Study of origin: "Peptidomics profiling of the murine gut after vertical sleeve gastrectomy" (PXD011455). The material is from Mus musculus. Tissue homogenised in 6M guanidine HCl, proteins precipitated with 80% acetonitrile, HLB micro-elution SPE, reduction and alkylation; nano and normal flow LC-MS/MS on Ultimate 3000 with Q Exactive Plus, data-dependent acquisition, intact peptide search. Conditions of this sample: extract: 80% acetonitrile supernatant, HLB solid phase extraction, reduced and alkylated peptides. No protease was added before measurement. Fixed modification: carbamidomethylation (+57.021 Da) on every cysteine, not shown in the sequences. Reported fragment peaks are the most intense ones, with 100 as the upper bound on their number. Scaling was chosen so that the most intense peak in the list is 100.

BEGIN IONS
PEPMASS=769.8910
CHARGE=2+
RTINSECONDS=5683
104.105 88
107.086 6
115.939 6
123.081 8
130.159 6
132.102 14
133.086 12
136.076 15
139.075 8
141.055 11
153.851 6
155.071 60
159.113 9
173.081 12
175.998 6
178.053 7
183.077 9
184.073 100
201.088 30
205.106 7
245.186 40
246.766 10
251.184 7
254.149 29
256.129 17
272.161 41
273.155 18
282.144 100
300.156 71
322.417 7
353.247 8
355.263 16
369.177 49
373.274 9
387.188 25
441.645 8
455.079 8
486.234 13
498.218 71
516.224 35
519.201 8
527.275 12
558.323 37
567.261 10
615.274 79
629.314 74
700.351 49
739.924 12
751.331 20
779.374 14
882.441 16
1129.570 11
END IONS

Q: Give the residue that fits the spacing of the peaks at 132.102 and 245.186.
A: It works out to 113.084, which fits leucine or isoleucine (L/I) (residue mass 113.084).

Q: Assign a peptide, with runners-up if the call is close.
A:
#1 [Acetyl]-ASVSELACIYSALI (confidence 99%)

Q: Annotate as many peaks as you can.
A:
132.102 y1+
136.076 imm(Y)
183.077 b2-H2O+
201.088 b2+
245.186 y2+
272.161 a3+
282.144 b3-H2O+
300.156 b3+
369.177 b4-H2O+
387.188 b4+
498.218 b5-H2O+
629.314 b6+
700.351 b7+